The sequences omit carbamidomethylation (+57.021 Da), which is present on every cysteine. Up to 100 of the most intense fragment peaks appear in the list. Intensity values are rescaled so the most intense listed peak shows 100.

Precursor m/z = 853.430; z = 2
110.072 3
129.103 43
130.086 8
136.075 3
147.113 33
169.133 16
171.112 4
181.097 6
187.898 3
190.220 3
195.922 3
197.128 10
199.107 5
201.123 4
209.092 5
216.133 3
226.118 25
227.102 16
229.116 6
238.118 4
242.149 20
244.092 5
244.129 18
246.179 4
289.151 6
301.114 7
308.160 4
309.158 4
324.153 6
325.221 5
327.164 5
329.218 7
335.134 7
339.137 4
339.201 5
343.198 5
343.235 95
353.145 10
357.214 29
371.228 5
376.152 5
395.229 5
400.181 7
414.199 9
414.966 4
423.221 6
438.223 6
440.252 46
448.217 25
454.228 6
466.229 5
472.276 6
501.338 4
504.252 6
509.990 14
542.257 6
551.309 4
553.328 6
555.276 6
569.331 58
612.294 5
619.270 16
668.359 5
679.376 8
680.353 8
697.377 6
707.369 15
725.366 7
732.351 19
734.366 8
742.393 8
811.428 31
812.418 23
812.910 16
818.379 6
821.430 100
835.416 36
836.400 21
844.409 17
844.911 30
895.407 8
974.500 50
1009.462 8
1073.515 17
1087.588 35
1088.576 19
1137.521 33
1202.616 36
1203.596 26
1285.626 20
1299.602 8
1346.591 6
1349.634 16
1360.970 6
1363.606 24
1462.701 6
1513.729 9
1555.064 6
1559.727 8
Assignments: 129.103 = y1-H2O, 130.086 = y1-NH3, 136.075 = imm(Y), 147.113 = y1, 169.133 = int. PV-CO, 197.128 = int. PV, 201.123 = int. DI-CO, 216.133 = a2, 226.118 = b2-H2O, 227.102 = b2-NH3, 229.116 = int. DI, 244.129 = b2, 246.179 = y2, 324.153 = int. PEP, 325.221 = y3-H2O, 329.218 = a3, 339.201 = b3-H2O, 343.235 = y3, 357.214 = b3, 376.152 = int. DIM(ox), 423.221 = int. PEPV, 440.252 = b4-CH4SO, 448.217 = b7++, 472.276 = y4, 504.252 = b4, 551.309 = y5-H2O, 555.276 = b5-CH4SO, 569.331 = y5, 619.270 = b5, 668.359 = b6-CH4SO, 679.376 = y6-H2O, 680.353 = y6-NH3, 697.377 = y6, 732.351 = b6, 811.428 = y7, 821.430 = precursor-CH4SO++, 844.409 = precursor-H2O++, 844.911 = precursor-NH3++, 895.407 = b7, 974.500 = y8, 1009.462 = b8, 1087.588 = y9, 1137.521 = b9, 1202.616 = y10, 1346.591 = b11-NH3, 1349.634 = y11, 1363.606 = b11, 1462.701 = y12, 1559.727 = b13
Top candidate: KDIM(ox)DLYNQPEPVK
Probability correct: 99%
Modified residues: oxidation on M4 | Chemical formula: C75H120N18O25S | Calculated monoisotopic mass: 1704.8393 Da | Intensity explained: 68%

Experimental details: This one is from Homo sapiens. Spectra were acquired by HCD fragmentation.